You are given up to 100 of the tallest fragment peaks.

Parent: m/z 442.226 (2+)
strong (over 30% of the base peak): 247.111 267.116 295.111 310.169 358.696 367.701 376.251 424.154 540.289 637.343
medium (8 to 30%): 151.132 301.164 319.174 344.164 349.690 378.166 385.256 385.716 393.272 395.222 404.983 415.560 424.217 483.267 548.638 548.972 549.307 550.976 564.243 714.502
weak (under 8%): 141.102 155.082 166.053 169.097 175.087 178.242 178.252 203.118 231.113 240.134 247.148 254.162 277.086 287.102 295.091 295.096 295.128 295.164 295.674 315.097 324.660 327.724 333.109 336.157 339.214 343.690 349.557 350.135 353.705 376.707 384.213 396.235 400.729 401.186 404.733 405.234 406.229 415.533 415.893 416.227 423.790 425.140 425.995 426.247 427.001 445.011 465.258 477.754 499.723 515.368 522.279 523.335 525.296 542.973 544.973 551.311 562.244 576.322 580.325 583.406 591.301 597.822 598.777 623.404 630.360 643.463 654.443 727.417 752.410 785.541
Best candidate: APASRGPMP - 0.55; else APARSGPMP - 0.40
The order of two neighbouring residues is in doubt.
Precursor neutral mass: 882.437 Da
Annotation (first sequence):
mz,ion
141.102,a2
169.097,b2
240.134,b3
247.111,y2
301.164,SRG internal
310.169,b7-H2O 2+
319.174,b7 2+
344.164,y3
401.186,y4
465.258,b5-H2O
483.267,b5
522.279,b6-H2O
540.289,b6
637.343,b7

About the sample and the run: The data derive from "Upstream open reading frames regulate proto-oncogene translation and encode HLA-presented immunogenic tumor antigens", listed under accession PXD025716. This one is from Homo sapiens. HLA class I immunoaffinity purification with pan-HLA antibody W6/32 from CD34-enriched progenitor cells; peptides separated on 25 cm PepMap nano-LC column, 90 min gradient, Orbitrap Fusion Lumos, data-dependent top-speed CID, m/z 400–650. Recorded for this sample: material: CD34-enriched hematopoietic progenitor cells from mobilized blood; clinical group: benign (no hematological malignancy); extract: HLA class I peptides (W6/32 immunoaffinity); method: nano-LC-MS/MS, Orbitrap Fusion Lumos, CID, positive. The peptides went into the measurement without being digested by a protease. MS2 fragmentation method: CID.